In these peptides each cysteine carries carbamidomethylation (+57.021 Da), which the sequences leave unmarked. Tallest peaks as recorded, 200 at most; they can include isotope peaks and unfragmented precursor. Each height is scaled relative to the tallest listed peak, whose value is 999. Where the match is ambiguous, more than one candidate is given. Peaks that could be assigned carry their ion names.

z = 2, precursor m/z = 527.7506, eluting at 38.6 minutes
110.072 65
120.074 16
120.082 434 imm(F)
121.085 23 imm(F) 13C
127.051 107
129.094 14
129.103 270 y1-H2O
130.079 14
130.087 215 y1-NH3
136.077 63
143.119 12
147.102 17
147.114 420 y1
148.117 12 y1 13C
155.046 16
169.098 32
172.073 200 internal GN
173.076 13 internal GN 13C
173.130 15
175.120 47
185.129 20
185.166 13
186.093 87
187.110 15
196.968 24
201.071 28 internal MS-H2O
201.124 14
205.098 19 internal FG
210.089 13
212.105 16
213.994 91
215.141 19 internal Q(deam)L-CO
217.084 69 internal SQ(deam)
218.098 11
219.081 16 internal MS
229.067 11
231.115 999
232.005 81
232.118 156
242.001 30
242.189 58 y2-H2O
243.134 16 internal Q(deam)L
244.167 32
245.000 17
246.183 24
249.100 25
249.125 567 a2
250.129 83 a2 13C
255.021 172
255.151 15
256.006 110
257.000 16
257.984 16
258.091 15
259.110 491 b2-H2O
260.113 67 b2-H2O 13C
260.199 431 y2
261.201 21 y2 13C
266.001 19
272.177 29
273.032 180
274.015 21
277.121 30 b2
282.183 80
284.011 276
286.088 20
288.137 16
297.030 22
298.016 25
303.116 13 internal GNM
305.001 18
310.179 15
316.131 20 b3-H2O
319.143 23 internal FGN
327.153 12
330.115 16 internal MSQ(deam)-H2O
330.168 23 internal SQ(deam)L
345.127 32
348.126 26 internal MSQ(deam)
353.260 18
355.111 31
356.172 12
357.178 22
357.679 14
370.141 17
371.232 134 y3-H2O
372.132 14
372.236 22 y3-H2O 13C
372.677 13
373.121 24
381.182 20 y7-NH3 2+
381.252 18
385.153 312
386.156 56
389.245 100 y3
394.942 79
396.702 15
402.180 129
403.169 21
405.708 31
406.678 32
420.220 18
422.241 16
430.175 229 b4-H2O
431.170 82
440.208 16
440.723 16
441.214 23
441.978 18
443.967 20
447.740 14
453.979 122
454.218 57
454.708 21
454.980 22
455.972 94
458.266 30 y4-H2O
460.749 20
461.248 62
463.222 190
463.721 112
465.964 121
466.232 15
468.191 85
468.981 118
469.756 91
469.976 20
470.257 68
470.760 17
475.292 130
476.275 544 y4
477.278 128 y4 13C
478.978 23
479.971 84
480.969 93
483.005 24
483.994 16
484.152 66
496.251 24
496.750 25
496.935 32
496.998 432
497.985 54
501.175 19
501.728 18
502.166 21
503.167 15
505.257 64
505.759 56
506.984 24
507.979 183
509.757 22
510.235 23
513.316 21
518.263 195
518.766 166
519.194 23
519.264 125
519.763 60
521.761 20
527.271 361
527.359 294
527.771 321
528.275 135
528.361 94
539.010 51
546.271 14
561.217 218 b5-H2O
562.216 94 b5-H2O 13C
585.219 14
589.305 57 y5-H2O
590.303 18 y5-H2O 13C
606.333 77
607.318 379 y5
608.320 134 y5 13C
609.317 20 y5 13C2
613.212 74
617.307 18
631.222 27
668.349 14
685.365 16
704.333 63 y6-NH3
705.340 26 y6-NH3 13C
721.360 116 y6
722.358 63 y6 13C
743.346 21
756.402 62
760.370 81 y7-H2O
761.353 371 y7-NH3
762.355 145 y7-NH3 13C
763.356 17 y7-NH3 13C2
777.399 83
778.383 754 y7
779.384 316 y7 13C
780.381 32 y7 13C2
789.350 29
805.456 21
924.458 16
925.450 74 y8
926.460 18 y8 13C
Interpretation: EFGNMSQ(deam)LK (99%)
Modifications: deamidation on Q7
Protein match: Toll-like receptor 1 (TLR1, Q15399)
Residues: 134-142
Taxon: Homo sapiens
Precursor neutral mass: 1053.487 Da
Stretches of unproven order: none

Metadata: Biological source: Homo sapiens. Digestion of the proteins employed trypsin. Fragmentation was done with HCD.